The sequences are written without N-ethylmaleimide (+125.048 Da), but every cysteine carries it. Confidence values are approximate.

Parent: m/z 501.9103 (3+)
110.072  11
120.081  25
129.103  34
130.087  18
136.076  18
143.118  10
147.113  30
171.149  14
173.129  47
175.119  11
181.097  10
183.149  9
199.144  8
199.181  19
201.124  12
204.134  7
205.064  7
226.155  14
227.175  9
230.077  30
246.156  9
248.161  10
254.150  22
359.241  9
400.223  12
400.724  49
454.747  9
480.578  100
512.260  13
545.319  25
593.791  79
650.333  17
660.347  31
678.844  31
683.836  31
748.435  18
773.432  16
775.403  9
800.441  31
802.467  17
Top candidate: M[Oxidation]GLYDRLDEFTK
Estimated confidence: high, 99%
Mods: oxidation on M1; Theoretical neutral mass: 1502.7075 Da; Precursor error: +1.0 ppm; Cleavages seen: 7 of 11; Measured neutral mass: 1502.709 Da
Peak labels: 120.081 -> imm. F, 129.103 -> y1-H2O, 130.087 -> y1-NH3, 136.076 -> imm. Y, 147.113 -> y1, 205.064 -> b2, 248.161 -> y2, 254.150 -> b3-CH4SO, 454.747 -> y7++, 480.578 -> precursor-CH4SO+++, 512.260 -> y8++, 593.791 -> y9++, 650.333 -> y10++, 678.844 -> y11++
Likely interfering peptide: DNLDWLAR (2+), giving 175.119 -> y1, 230.077 -> b2, 246.156 -> y2, 359.241 -> y3, 545.319 -> y4, 660.347 -> y5, 773.432 -> y6

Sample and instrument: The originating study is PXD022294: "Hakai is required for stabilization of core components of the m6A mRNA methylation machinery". The biological material was derived from Drosophila melanogaster. Sample details: strain: S2R+; material: cells; genotype: control knockdown (lacZ dsRNA). The proteins had been digested by trypsin. MS instrument: Q Exactive Plus | fragmentation: HCD.